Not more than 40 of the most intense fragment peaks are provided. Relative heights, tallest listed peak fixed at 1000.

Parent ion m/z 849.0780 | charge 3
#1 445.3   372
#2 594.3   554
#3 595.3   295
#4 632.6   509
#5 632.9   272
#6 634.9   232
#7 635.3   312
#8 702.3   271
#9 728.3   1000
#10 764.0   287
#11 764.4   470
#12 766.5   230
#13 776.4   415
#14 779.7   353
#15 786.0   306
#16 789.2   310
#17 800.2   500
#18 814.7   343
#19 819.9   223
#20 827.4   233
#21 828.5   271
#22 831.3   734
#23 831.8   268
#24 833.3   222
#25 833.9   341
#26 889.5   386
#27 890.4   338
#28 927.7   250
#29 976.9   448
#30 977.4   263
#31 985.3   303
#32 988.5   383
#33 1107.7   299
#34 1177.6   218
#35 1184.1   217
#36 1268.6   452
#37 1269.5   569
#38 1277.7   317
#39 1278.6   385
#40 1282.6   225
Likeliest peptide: [TMTpro]-TVDGVIVC[Carbamidomethyl]EPEGYEVC[Carbamidomethyl]TSAR - 90%
Modified residues: a TMTpro tag on the N-terminus, carbamidomethylation on C8 and carbamidomethylation on C16
Formula: C101[13C]7H174N26[15N]2O38S2
Intensity explained: 29%
Cleavages seen: 6 of 19
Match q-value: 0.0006
From protein: Probable succinyl-diaminopimelate desuccinylase (KY5_0940c, A0A291Q371)
Organism: Streptomyces formicae
Neutral mass: 2544.212 Da
Residues whose order the peaks leave open: T1-V5, C8-E9, P10-G12, Y13-V15, C16-R20
Marked peaks: 594.3 (y5); 1268.6 (y11); 976.9 (b15 2+); 776.4 (b5); 889.5 (b6); 988.5 (b7); 779.7 (y13 2+); 1277.7 (b9); 635.3 (y11 2+); 985.3 (y8); 819.9 (y14-H2O 2+)

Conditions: Biological source: Streptomyces formicae. Recorded for this sample: material: whole-cell biomass; medium: SFM agar; time: 5 days growth. Proteins were subjected to digestion with trypsin. Fragmentation was carried out by CID, with Orbitrap Eclipse as the instrument. Expect fragment mass errors of up to 0.5 m/z.